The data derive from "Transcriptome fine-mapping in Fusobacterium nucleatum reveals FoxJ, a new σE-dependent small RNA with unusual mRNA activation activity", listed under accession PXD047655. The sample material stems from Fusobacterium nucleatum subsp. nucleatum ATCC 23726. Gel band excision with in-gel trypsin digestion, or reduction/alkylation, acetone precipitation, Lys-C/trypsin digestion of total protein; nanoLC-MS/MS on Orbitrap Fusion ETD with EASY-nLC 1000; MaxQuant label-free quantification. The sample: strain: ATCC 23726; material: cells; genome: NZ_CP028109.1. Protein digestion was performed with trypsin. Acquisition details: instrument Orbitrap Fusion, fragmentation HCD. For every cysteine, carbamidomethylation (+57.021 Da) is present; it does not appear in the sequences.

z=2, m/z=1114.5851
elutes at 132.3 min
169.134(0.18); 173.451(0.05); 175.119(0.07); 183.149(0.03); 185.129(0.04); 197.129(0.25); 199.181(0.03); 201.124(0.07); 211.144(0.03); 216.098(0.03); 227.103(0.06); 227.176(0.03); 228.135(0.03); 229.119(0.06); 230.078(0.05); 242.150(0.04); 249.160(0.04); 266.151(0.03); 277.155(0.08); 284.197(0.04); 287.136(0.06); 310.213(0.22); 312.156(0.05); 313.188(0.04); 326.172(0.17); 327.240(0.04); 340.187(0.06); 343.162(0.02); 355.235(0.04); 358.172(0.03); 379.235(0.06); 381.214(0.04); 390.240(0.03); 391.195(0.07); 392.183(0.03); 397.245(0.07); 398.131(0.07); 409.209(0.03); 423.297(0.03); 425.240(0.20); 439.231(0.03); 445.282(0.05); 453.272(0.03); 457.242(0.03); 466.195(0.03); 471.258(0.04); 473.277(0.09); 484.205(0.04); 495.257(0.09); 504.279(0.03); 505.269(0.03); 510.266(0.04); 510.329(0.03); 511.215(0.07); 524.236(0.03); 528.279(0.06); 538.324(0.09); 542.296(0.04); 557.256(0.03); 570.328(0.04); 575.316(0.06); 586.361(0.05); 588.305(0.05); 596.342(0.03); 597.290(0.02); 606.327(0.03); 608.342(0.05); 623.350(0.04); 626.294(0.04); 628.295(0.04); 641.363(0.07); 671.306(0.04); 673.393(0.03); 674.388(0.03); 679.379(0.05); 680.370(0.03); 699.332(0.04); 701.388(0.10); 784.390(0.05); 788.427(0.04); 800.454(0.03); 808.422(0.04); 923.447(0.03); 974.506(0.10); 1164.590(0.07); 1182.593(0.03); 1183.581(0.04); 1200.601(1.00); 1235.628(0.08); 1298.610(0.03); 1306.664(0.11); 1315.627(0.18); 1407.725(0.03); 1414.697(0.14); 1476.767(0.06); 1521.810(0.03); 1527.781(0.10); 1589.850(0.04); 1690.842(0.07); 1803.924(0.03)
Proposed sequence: DLPVLYLVDPEWNVALSER
Match confidence: 99%
Mods: none
Formula: C103H158N24O31
Calculated mass: 2227.1525 Da
Backbone bonds with an ion: 15 of 18
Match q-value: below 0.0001
Organism: Fusobacterium nucleatum
Matched peaks: 1200.601 y10; 197.129 internal PV; 310.213 internal LPV; 425.240 b4; 1315.627 y11; 169.134 internal PV-CO; 326.172 b3; 1414.697 y12; 1527.781 y13; 974.506 y8; 701.388 b6; 538.324 b5; 473.277 internal PVLY; 277.155 internal LY; 1690.842 y14; 391.195 y3; 175.119 y1; 201.124 a2; 397.245 a4; 229.119 b2; 575.316 y5; 287.136 y2-NH3; 227.103 internal PE; 586.361 internal PVLYL; 312.156 internal VDP; 249.160 internal LY-CO; 284.197 internal VAL; 788.427 y7; 185.129 internal AL; 626.294 internal PEWNV; 1183.581 y10-NH3; 510.329 a5; 423.297 internal LPVL; 504.279 y4; 211.144 internal LP; 673.393 a6; 1182.593 y10-H2O; 390.240 internal LYL; 674.388 y6; 1803.924 y15; 1298.610 y11-NH3; 183.149 internal LP-CO